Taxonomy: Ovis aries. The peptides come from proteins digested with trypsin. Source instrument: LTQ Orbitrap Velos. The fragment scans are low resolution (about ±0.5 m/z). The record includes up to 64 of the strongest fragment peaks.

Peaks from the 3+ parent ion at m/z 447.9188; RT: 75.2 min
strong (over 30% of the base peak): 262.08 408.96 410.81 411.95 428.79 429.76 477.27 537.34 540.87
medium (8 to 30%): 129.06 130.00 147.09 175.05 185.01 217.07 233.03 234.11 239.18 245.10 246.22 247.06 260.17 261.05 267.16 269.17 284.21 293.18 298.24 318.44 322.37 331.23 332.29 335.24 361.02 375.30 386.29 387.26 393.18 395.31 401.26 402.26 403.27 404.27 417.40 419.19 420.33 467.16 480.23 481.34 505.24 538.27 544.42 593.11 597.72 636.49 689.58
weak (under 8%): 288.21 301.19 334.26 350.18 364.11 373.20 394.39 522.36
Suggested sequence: FNFLALVPHQR
Estimated probability: 99%
Modified residues: none; Share of listed intensity explained: 38%; Observed mass: 1340.735 Da; Residues whose order the peaks leave open: L6-V7, P8-Q10
Matched peaks:
* 175.05 = y1
* 234.11 = a2
* 262.08 = b2
* 288.21 = b5-H2O^2+
* 375.30 = y6^2+
* 408.96 = b3
* 410.81 = y7^2+
* 467.16 = y8^2+
* 505.24 = b4-NH3
* 522.36 = b4
* 537.34 = y4
* 538.27 = y4 13C
* 540.87 = y9^2+
* 597.72 = y10^2+